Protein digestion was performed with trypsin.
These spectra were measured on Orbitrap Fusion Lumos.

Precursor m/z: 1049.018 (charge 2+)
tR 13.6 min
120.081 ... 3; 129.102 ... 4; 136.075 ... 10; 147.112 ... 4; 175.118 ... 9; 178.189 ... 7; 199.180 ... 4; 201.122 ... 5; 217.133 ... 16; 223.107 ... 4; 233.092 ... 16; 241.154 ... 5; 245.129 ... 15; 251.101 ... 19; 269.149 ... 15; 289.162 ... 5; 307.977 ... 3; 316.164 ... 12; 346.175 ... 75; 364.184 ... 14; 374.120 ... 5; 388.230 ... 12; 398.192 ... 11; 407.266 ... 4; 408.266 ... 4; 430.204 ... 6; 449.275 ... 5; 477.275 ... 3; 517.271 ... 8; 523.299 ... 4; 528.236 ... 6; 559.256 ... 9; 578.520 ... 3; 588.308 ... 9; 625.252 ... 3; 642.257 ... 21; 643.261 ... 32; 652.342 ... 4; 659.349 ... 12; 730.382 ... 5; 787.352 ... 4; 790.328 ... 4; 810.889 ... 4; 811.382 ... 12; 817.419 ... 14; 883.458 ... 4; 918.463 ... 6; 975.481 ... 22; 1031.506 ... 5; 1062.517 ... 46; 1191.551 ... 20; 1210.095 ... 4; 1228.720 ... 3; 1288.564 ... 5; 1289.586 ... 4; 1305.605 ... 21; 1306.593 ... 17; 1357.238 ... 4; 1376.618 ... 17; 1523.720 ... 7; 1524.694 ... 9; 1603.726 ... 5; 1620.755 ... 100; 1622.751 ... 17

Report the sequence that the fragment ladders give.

Taking the precursor at m/z 1049.018 with its charge of 2+, we get a neutral mass of 2096.021 Da.

From the C-terminus, the y series, with water plus one proton (19.018) as its origin:
y1 175.118: +156.100 = R
y2 289.162: +114.044 = N
y3 388.230: +99.068 = V
y4 517.271: +129.041 = E
y5 588.308: +71.037 = A
y6 659.349: +71.041 = A
y7 730.382: +71.033 = A
y8 817.419: +87.037 = S
y9 918.463: +101.044 = T
y10 975.481: +57.018 = G
y11 1062.517: +87.036 = S
y12 1191.551: +129.034 = E
y13 1305.605: +114.054 = N
y15 1523.720: +218.115 = tentatively A + F, order unknown
y16 1620.755: +97.035 = P
Between the last y ion and the whole peptide (MH+): 476.27 = residues left unassigned

From a start of one proton (1.007), the b ions read from the N-terminal end:
b2 251.101: +250.094 = tentatively S + Y, order unknown
b3 364.184: +113.083 = L/I
b4 477.275: +113.091 = L/I

That gives [gap 250.094]LLP[gap 218.115]NESGTSAAAEVNR; these steps do not settle the rest. L = Leu or Ile.

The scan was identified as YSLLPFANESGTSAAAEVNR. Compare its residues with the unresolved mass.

Gap 250.094 -> YS (250.095)
Gap 218.115 -> FA (218.106)
Whole peptide: calculated 2096.017 Da, measured 2096.021.

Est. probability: 99%
Ion assignments: imm. F 120.08, imm. Y 136.08, y1 175.12, int(SL) 201.12, int(PF-CO) 217.13, a2 223.11, b2-H2O 233.09, int(PF) 245.13, b2 251.10, y2 289.16, int(PFA) 316.16, b3-H2O 346.18, b3 364.18, y3 388.23, int(PFAN) 430.20, a4 449.28, b4 477.28, y4 517.27, y5 588.31, y6 659.35, y7 730.38, y16²⁺ 810.89, y8 817.42, y9 918.46, y10 975.48, y11 1062.52, y12 1191.55, y13-NH3 1288.56, y13 1305.61, y14 1376.62, y15 1523.72, y16-NH3 1603.73, y16 1620.76